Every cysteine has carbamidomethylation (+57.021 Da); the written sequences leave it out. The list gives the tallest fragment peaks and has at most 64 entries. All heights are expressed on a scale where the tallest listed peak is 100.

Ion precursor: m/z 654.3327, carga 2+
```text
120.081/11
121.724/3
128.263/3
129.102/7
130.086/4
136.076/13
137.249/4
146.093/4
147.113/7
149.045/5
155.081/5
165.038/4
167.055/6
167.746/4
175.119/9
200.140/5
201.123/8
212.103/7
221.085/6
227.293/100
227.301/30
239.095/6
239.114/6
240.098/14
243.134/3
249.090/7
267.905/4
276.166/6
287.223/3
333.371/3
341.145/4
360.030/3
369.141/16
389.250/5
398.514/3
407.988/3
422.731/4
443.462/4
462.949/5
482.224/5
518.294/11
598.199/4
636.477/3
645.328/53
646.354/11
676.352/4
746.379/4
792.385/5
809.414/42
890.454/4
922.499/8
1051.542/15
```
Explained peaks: y1 +R 175.119, y2 +T 276.166, y3 +L 389.250, y4 +E 518.294, y5 +Q 646.354, y6 +Y 809.414, y7 +I 922.499, y8 +E 1051.542, y6-NH3 792.385, b2-H2O 239.114, b2-NH3 240.098, b3-NH3 369.141, b4-NH3 482.224, precursor-H2O++ 645.328, int EI 243.134, immonium Y 136.076
Assignment: QQEIYQELTR (confident)
PTMs: none; Cleavages seen: 8 of 9; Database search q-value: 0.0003; Protein match: CD209 antigen (CD209, Q9NNX6); Observed mass: 1306.651 Da; Order not fixed by the main ion series: none

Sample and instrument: Species of origin: Homo sapiens. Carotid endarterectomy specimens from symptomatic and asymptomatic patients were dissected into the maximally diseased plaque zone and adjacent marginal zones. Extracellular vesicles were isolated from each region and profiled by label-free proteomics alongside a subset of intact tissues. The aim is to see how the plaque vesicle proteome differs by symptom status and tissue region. Proteins were proteolysed with trypsin. Spectra were acquired by HCD fragmentation; the instrument was Orbitrap Exploris 480.